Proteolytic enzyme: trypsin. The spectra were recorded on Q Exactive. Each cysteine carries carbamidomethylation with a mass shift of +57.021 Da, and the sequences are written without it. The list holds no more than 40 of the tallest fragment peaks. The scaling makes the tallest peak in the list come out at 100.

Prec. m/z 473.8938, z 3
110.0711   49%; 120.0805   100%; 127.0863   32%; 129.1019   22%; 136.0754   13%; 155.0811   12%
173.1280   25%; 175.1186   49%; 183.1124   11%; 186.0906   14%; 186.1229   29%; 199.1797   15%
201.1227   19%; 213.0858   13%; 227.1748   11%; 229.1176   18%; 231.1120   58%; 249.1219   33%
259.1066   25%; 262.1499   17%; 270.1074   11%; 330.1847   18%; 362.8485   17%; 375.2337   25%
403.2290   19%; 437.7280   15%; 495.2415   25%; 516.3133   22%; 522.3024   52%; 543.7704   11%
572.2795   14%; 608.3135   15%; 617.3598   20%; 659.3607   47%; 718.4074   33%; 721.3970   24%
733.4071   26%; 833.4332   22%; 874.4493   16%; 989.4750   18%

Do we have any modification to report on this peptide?
Nope.

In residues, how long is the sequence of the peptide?
12 residues in total.

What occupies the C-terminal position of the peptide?
Arginine (R).

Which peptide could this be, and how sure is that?
EFGPDSQHFLSR
Confidence: high, 99%

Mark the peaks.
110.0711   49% Imm-H; 120.0805   100% Imm-F; 127.0863   32% internal GP-CO; 129.1019   22% n/a; 136.0754   13% n/a; 155.0811   12% internal GP
173.1280   25% internal LS-CO; 175.1186   49% y1; 183.1124   11% internal LS-H2O; 186.0906   14% n/a; 186.1229   29% n/a; 199.1797   15% n/a
201.1227   19% internal LS; 213.0858   13% internal PD; 227.1748   11% n/a; 229.1176   18% n/a; 231.1120   58% n/a; 249.1219   33% a2
259.1066   25% b2-H2O; 262.1499   17% y2; 270.1074   11% internal GPD; 330.1847   18% y5^2; 362.8485   17% y9^3; 375.2337   25% y3
403.2290   19% n/a; 437.7280   15% y7^2; 495.2415   25% y8^2; 516.3133   22% n/a; 522.3024   52% y4; 543.7704   11% y9^2
572.2795   14% y10^2; 608.3135   15% n/a; 617.3598   20% n/a; 659.3607   47% y5; 718.4074   33% n/a; 721.3970   24% n/a
733.4071   26% n/a; 833.4332   22% n/a; 874.4493   16% y7; 989.4750   18% y8